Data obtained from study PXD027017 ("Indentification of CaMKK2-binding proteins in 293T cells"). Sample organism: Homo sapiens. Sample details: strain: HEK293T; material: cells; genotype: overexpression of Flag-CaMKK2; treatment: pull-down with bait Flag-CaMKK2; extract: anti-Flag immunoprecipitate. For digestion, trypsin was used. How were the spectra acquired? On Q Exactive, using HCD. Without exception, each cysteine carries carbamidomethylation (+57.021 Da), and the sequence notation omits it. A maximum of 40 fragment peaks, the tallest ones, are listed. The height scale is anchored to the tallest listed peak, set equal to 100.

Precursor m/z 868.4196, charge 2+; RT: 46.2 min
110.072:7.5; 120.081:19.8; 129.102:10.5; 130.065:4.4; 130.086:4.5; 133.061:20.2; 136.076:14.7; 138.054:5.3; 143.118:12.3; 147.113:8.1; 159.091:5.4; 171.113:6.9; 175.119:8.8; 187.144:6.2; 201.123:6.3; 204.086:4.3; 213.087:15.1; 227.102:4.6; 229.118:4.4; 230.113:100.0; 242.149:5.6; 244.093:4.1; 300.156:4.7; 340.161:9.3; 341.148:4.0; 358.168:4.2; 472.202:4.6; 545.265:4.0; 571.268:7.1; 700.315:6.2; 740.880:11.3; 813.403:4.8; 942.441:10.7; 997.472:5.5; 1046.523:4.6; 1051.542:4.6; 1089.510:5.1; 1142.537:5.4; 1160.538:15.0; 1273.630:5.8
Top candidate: GLEYLYLNVHDEDR (confidence 90%)
Precursor mass error: +1.9 ppm; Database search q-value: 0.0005; Protein match: Cytoplasmic dynein 1 light intermediate chain 1 (DYNC1LI1, Q9Y6G9); Location: 98-111; Organism: Homo sapiens; Precursor neutral mass: 1734.825 Da; Order taken from the database: G1-L2, L7-D13
Fragment matches: 110.072: Imm-H, 136.076: Imm-Y, 143.118: a2, 171.113: b2, 175.119: y1, 300.156: b3, 997.472: y8, 1160.538: y9, 1273.630: y10